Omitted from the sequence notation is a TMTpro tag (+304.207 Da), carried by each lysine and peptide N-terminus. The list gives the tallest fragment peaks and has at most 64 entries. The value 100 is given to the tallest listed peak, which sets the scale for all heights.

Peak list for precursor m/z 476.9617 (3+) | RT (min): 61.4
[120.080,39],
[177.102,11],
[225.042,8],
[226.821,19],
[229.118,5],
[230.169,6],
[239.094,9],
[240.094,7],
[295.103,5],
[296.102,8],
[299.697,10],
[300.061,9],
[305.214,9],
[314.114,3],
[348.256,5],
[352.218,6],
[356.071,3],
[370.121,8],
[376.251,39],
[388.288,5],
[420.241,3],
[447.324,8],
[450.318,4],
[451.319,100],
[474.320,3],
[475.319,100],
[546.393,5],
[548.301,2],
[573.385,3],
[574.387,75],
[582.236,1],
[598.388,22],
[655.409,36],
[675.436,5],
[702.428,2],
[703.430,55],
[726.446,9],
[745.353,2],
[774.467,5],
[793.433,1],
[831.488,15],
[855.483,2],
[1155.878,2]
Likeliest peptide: AVVEAGFK, probability 99%
Modifications: only the fixed ones; Precursor mass error: -0.1 ppm; Explained intensity: 81%; Bond coverage: 7 of 7; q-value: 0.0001
Matched peaks: 451.319 -> y1+, 598.388 -> y2+, 299.697 -> y2++, 655.409 -> y3+, 726.446 -> y4+, 855.483 -> y5+, 376.251 -> b1+, 475.319 -> b2+, 574.387 -> b3+, 703.430 -> b4+, 774.467 -> b5+, 831.488 -> b6+, 348.256 -> a1+, 447.324 -> a2+, 546.393 -> a3+, 675.436 -> a4+, 229.118 -> internal-VE, 120.080 -> immonium F, 305.214 -> intact tag

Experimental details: Proteolysis was carried out with trypsin. Source instrument: Orbitrap Fusion Lumos.